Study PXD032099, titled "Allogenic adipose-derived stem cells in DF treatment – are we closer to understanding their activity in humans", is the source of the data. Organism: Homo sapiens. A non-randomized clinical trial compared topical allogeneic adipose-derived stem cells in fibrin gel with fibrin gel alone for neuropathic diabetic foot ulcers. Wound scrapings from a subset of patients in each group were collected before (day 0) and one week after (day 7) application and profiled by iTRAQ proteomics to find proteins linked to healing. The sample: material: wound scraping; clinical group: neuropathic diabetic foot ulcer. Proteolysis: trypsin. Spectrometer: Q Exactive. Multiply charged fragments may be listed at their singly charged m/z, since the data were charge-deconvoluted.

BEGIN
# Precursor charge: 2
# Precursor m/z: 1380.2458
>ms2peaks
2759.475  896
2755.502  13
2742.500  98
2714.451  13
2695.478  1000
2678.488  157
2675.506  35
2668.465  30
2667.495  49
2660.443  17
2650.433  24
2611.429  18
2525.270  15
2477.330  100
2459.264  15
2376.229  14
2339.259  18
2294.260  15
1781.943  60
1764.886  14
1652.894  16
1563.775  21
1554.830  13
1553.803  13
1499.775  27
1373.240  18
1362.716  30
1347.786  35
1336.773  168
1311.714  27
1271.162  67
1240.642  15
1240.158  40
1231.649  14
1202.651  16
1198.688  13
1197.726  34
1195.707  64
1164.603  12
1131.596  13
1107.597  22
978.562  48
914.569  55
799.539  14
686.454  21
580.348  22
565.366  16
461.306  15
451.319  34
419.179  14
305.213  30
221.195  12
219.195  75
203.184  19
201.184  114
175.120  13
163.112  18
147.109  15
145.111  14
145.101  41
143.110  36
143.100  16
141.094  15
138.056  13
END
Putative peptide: M(ox)K(itraq8)GLIDEVNQDFTNRINK(itraq8)
Assignment confidence: highly likely, 90%
Calculated mass: 2758.4897 Da
Precursor error: -4.6 ppm
Matched intensity: 31%
Bonds covered: 8 of 17
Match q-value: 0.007
From protein: Fibrinogen alpha chain (FGA, P02671)
Position in protein: 70-87
Species: Homo sapiens
Neutral mass: 2758.477 Da
Fragment annotation: 305.21 [intact tag]; 451.32 [y1]; 565.37 [y2]; 580.35 [b2]; 978.56 [b6]; 1107.60 [b7]; 1311.71 [y8]; 1553.80 [y10]; 1563.78 [b11]; 1652.89 [y11]; 1764.89 [y12-17]; 1781.94 [y12]; 2759.48 [precursor]